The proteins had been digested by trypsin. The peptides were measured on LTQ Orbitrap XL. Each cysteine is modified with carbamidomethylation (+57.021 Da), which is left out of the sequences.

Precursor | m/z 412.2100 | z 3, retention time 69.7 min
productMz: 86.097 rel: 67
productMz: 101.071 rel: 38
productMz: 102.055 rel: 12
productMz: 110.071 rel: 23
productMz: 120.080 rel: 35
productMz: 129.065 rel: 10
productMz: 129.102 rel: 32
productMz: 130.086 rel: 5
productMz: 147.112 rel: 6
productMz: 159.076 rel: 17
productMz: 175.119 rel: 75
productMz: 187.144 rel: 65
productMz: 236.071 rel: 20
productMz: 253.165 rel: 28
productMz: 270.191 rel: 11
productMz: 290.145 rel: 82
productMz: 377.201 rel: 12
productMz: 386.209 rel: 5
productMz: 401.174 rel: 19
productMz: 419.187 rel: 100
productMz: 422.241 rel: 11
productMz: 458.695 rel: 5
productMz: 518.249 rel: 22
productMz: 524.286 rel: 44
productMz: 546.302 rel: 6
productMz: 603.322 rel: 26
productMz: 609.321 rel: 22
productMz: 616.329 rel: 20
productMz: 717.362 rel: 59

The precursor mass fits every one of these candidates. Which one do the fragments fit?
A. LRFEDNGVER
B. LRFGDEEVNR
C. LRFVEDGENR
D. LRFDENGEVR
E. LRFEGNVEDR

(E)
The b and y ion matches total 3 for A, 2 for B, 2 for C, 2 for D and 7 for E.

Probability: 99%
Interpreted peaks:
y1+ 175.119
y2+ 290.145
y3+ 419.187
b2+ 270.191
b4+ 546.302
b5+ 603.322
b6+ 717.362
y3-H2O+ 401.174
b2-NH3+ 253.165
Imm-L/I 86.097
Imm-E 102.055
Imm-F 120.080